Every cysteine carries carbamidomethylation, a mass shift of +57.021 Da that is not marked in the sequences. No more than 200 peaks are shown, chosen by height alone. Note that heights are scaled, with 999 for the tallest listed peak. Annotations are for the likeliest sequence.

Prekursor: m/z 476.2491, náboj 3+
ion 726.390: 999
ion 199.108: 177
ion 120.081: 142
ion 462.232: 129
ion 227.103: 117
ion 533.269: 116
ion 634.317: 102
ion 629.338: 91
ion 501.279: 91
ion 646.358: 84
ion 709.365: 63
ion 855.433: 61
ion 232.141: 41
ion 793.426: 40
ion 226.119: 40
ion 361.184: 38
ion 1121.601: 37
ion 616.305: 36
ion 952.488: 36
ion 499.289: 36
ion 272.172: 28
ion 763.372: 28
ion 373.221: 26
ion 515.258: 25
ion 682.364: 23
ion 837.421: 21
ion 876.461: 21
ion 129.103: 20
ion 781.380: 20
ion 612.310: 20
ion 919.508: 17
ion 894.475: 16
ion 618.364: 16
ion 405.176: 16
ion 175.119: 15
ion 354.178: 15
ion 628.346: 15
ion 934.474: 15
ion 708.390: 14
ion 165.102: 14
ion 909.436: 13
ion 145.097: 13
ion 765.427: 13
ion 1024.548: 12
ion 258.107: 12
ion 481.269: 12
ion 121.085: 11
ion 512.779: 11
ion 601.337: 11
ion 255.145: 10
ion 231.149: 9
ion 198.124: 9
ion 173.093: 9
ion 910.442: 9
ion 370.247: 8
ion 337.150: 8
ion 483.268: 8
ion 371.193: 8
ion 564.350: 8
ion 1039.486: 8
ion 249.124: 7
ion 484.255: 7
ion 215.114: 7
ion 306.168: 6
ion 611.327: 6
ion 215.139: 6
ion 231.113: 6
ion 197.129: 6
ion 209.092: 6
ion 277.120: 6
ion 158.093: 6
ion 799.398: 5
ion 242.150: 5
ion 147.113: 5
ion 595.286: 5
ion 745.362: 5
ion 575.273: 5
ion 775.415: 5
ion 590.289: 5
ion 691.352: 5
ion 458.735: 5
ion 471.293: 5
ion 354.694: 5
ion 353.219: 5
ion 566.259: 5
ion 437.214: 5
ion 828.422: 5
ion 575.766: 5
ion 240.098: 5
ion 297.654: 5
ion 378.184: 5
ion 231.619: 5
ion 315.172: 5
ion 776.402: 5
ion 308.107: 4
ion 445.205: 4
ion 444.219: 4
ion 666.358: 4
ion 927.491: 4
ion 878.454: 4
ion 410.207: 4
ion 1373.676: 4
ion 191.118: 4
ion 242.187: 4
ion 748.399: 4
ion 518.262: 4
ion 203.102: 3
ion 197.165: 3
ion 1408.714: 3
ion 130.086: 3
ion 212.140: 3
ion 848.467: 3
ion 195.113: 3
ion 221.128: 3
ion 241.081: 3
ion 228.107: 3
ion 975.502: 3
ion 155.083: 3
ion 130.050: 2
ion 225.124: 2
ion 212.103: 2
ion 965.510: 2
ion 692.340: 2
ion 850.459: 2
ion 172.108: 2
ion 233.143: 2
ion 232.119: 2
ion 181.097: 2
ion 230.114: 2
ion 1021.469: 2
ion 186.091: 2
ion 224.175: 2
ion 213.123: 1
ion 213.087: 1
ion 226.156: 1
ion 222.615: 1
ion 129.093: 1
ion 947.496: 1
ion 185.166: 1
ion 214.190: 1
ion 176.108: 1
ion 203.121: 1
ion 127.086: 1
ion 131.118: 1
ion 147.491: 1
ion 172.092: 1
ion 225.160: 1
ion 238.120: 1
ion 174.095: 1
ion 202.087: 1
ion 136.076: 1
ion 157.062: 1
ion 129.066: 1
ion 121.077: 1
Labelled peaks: 175.119: y1+, 232.141: y2+, 361.184: y3+, 181.097: y3++, 462.232: y4+, 231.619: y4++, 533.269: y5+, 634.317: y6+, 781.380: y7+, 242.187: b2+, 370.247: b3+, 499.289: b4+, 646.358: b5+, 793.426: b6+, 894.475: b7+, 965.510: b8+, 158.093: y1-NH3+, 215.114: y2-NH3+, 172.092: y3-H2O++, 444.219: y4-H2O+, 445.205: y4-NH3+, 222.615: y4-H2O++, 515.258: y5-H2O+, 616.305: y6-H2O+, 763.372: y7-H2O+, 1039.486: y9-H2O+, 224.175: b2-H2O+, 225.160: b2-NH3+, 353.219: b3-NH3+, 628.346: b5-H2O+, 315.172: b5-NH3++, 775.415: b6-H2O+, 776.402: b6-NH3+, 876.461: b7-H2O+, 947.496: b8-H2O+, 214.190: a2+, 471.293: a4+, 618.364: a5+, 765.427: a6+, 371.193: internal-LQE, 405.176: internal-QEF, 518.262: internal-LQEF, 120.081: imm F, 121.085: imm F iso1, 232.119: y4++ iso1, 233.143: y2+ iso1
Putative peptide: KLQEFFTATEGR
Confidence in the match: 99%
Alternatives: none close
PTMs: none
Calculated monoisotopic mass: 1425.7252 Da
Precursor error: +0.2 ppm
Share of listed intensity explained: 31%
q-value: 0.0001
Source protein: 5'-deoxynucleotidase HDDC2 (LOC113501642, A0A7E5WDV7)
Observed mass: 1425.725 Da
Residues the ladder does not order: K1-L2

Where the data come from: Species in the dataset: Spodoptera frugiperda and Trichoplusia ni. Experimental condition: strain: High Five; material: cells; extract: tryptic peptides, high pH reversed-phase prefractionated; method: MaxQuant Andromeda peak list, HCD FTMS. Cleaved with trypsin. Fragment peaks have been charge-reduced to 1+ wherever their charge could be determined.